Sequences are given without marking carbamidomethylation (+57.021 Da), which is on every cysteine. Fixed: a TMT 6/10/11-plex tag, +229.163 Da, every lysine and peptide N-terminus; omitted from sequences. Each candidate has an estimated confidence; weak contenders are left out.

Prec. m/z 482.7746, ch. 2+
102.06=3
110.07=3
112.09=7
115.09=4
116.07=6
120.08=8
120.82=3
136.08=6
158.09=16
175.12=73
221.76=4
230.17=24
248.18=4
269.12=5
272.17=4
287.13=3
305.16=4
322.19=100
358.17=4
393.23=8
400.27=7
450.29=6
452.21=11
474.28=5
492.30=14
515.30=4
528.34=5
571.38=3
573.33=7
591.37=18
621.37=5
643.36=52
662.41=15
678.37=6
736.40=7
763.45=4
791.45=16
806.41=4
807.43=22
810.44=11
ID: AVGDAFR (leaning, 70%) or AVGADFR (doubtful, 5%)
The peaks leave doubt about the order of one residue pair.
Neutral mass: 963.535 Da
Identified fragments for the first candidate:
112.09	imm(R-NH3)
120.08	imm(F)
158.09	y1-NH3
175.12	y1
230.17	intact tag
305.16	y2-NH3
322.19	y2
400.27	b2
643.36	b5

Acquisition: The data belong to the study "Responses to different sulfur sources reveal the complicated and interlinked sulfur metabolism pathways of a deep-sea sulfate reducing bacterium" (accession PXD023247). The biological material was derived from Oceanidesulfovibrio marinus. Experimental condition: run type: fraction series; strain: CS1; material: cells. Proteins were digested with trypsin. Acquisition: HCD on Q Exactive Plus.